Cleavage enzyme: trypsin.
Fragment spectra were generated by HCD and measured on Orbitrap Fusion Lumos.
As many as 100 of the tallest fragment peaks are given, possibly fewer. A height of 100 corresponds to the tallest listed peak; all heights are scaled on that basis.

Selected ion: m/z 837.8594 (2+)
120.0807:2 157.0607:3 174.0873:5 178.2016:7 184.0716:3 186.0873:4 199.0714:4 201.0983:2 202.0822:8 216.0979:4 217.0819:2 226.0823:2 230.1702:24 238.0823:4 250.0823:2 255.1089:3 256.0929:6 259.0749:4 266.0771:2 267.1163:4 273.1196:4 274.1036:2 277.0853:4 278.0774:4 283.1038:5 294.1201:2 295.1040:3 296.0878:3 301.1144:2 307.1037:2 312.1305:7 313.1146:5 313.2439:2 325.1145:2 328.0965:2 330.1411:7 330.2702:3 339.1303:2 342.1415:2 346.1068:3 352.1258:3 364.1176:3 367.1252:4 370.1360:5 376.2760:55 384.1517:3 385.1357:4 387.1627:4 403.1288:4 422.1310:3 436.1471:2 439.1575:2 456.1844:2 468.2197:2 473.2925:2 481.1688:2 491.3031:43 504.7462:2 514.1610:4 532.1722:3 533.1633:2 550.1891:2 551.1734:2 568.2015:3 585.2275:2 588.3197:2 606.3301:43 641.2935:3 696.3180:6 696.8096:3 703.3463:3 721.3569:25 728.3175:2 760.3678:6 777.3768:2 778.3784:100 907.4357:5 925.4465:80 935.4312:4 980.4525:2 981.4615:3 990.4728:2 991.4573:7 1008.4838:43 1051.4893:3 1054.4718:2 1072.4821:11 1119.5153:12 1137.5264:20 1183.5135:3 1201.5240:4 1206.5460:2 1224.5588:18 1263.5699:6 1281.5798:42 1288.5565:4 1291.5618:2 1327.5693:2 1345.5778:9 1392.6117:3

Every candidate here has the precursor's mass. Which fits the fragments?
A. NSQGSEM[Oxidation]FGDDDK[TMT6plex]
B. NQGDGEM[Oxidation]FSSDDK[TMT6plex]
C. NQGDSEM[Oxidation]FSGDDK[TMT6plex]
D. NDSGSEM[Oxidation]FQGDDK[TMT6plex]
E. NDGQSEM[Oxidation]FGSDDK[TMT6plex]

Choice A (NSQGSEM[Oxidation]FGDDDK[TMT6plex]). Count of matched b and y ions: 13 for A, 3 for B, 3 for C, 3 for D and 3 for E.

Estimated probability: 0.99
Marked peaks: 120.0807: imm. F, 174.0873: a2, 184.0716: b2-H2O, 186.0873: int(QG), 199.0714: int(SE-H2O), 202.0822: b2, 216.0979: int(SQ), 217.0819: int(SE), 230.1702: tag ion, 255.1089: int(SQG-H2O), 256.0929: int(GSE-H2O), 259.0749: int(EM[Oxidation]-H2O), 273.1196: int(SQG), 274.1036: int(GSE), 277.0853: int(EM[Oxidation]), 312.1305: b3-H2O, 313.1146: b3-NH3, 330.1411: b3, 346.1068: int(SEM[Oxidation]-H2O), 364.1176: int(SEM[Oxidation]), 370.1360: b4-NH3, 376.2760: y1, 387.1627: b4, 456.1844: b5-H2O, 473.2925: y2-H2O, 491.3031: y2, 585.2275: b6-H2O, 588.3197: y3-H2O, 606.3301: y3, 703.3463: y4-H2O, 721.3569: y4, 728.3175: y11-H2O^2+, 760.3678: y5-H2O, 778.3784: y5, 907.4357: y6-H2O, 925.4465: y6, 1008.4838: y7-CH4SO, 1054.4718: y7-H2O, 1072.4821: y7, 1137.5264: y8-CH4SO, 1183.5135: y8-H2O, 1201.5240: y8, 1224.5588: y9-CH4SO, 1281.5798: y10-CH4SO, 1288.5565: y9, 1327.5693: y10-H2O, 1345.5778: y10